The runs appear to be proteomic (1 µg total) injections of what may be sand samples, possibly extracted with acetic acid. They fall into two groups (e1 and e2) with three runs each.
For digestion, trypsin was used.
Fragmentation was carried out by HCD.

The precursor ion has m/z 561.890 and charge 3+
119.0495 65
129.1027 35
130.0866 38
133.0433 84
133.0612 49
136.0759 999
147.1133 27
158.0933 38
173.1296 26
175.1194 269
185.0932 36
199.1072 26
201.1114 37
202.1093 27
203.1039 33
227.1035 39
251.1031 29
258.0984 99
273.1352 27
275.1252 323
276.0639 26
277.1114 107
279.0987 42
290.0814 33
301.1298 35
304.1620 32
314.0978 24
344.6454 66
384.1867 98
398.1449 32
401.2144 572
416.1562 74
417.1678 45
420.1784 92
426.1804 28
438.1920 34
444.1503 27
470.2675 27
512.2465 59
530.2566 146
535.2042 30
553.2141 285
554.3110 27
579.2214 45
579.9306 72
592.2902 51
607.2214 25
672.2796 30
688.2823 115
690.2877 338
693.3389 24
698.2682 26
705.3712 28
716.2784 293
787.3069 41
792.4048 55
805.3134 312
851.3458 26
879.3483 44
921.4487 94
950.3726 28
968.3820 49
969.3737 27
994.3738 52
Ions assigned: 175.1194 y(1) +R | 304.1620 y(2) +E | 401.2144 y(3) +P | 201.1114 y(3)²⁺ | 530.2566 y(4) +E | 690.2877 y(5) +C(cam) | 805.3134 y(6) +D | 968.3820 y(7) +Y | 275.1252 b(2) +HH | 438.1920 b(3) +Y | 553.2141 b(4) +D | 277.1114 b(4)²⁺ | 716.2784 b(5) +Y | 879.3483 b(6) +Y | 994.3738 b(7) +D | 158.0933 y(1)-NH3 | 384.1867 y(3)-NH3 | 512.2465 y(4)-H2O | 672.2796 y(5)-H2O | 787.3069 y(6)-H2O | 950.3726 y(7)-H2O | 420.1784 b(3)-H2O | 535.2042 b(4)-H2O | 698.2682 b(5)-H2O | 688.2823 a(5) | 851.3458 a(6) | 199.1072 internal EP-CO | 227.1035 internal EP | 251.1031 internal YD-CO | 273.1352 internal HY-CO | 276.0639 internal DC(cam) | 279.0987 internal YD | 290.0814 internal C(cam)E | 301.1298 internal HY | 416.1562 internal HYD | 579.2214 internal HYDY | 133.0433 immonium C(cam) | 136.0759 immonium Y
First choice: HHYDYYDC(cam)EPER (confident)
Modified residues: carbamidomethylation on C8
Calculated mass: 1682.6420 Da
Precursor neutral mass: 1682.648 Da
Residues whose order the peaks leave open: none